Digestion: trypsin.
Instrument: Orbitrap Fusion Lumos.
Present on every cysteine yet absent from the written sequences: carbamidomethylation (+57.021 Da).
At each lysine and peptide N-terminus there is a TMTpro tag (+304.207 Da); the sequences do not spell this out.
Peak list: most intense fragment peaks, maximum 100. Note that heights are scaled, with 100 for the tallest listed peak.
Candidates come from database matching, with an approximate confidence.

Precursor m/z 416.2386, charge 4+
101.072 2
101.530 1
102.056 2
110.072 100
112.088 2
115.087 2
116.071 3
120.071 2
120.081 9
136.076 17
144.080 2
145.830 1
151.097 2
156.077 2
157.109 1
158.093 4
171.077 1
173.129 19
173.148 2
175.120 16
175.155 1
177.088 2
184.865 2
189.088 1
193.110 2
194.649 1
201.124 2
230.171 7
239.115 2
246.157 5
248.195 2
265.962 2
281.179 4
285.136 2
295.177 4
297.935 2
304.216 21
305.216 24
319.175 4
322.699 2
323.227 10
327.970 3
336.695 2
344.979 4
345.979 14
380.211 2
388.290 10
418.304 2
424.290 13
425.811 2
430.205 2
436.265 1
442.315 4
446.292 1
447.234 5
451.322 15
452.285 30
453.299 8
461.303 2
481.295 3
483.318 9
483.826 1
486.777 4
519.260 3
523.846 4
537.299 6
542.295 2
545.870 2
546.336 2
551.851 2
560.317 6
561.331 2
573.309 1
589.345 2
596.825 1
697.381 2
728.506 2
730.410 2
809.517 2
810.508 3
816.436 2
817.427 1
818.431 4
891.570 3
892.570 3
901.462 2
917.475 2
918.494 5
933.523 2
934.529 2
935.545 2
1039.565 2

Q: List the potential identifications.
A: FHTSYDKR
P(correct): 90%

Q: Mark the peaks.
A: 110.072 Imm-H | 112.088 Imm-R-NH3 | 120.081 Imm-F | 136.076 Imm-Y | 157.109 y_1-H2O+ | 158.093 y_1-NH3+ | 171.077 internal TS-H2O | 175.120 y_1+ | 189.088 internal TS | 239.115 internal HT | 295.177 b_2++ | 304.216 y_2++ | 305.216 cleaved tag | 336.695 b_3-H2O++ | 380.211 b_4-H2O++ | 424.290 a_1+ | 452.285 b_1+ | 486.777 y_5++ | 519.260 b_6-H2O++ | 537.299 y_6++ | 589.345 b_2+ | 596.825 y_7-H2O++

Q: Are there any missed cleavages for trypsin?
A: 1 left uncut: after K7.

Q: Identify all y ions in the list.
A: y1, y2, y5 and y6.

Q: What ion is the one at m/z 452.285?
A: Ion: b_1+. m/z: 452.285. Corresponds to the first residue (F), charge 1+.

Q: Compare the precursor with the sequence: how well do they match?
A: +4.2 ppm, based on a calculated m/z of 416.2368.